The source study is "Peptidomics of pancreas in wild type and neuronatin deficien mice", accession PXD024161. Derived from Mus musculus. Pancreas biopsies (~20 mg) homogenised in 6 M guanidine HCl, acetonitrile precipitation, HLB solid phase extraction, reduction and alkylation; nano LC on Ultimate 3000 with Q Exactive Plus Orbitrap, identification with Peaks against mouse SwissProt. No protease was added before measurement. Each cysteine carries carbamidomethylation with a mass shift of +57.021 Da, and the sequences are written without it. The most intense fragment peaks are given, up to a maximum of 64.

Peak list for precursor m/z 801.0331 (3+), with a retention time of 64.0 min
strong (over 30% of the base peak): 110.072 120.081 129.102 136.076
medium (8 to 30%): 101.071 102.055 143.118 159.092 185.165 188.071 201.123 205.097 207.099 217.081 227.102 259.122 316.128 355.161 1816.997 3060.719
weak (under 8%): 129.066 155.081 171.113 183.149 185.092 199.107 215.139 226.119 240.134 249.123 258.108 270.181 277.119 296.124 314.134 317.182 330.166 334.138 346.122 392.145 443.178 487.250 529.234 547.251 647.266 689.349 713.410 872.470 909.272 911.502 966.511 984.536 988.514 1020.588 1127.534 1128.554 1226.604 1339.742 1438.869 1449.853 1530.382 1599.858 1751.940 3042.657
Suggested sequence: TDILAVHDFDVSSPEQPSEEW, 0.90
Modifications: none | Elemental formula: C106H153N25O39 | Theoretical neutral mass: 2400.0758 Da | Error: +0.7 ppm | Share of listed intensity explained: 37% | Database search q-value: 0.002 | Protein: Protein Niban 1 (Niban1, Q3UW53) | Location: 906-926 | Taxon: Mus musculus | Observed mass: 2400.077 Da
Annotation:
120.08	immonium F
110.07	immonium H
159.09	immonium W
102.06	immonium E
205.10	y1
101.07	immonium Q
355.16	int PEQ
217.08	b2
316.13	y2-18
443.18	int PSEE
647.27	y5
314.13	int SPE
1226.60	b11
296.12	int SPE-18
330.17	b3
1127.53	b10
346.12	int SEE
334.14	y2